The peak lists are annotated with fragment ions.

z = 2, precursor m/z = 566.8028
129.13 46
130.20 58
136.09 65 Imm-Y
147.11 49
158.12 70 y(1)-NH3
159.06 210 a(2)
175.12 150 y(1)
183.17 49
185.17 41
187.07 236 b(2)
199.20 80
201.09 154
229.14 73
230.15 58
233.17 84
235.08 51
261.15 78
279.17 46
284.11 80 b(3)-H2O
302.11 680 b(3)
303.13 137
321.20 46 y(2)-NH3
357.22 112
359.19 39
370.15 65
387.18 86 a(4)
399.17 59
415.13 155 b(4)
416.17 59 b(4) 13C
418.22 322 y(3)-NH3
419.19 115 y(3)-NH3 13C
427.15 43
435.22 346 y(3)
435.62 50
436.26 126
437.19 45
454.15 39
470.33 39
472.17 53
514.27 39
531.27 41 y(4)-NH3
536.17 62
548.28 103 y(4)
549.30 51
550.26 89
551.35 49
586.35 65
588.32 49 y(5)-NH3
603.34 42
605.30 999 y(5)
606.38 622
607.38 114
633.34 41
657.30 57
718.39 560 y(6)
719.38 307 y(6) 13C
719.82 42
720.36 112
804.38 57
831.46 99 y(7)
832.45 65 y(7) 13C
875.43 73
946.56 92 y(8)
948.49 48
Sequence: DADLIGIPYR
Confidence: 99%
Elemental formula: C51H81N13O16; Explained intensity: 60%; Bonds covered: 7 of 9; Protein: Proline--tRNA ligase (proS, Q116D3); Location: 549-558; Species: Trichodesmium erythraeum; Observed mass: 1131.591 Da

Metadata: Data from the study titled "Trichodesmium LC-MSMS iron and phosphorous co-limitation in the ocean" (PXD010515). Species of origin: Trichodesmium erythraeum IMS101. Recorded for this sample: strain: IMS101. Enzyme: trypsin. Spectrometer: Orbitrap Fusion. Fragments were measured at unit resolution, so match them within 0.5 m/z.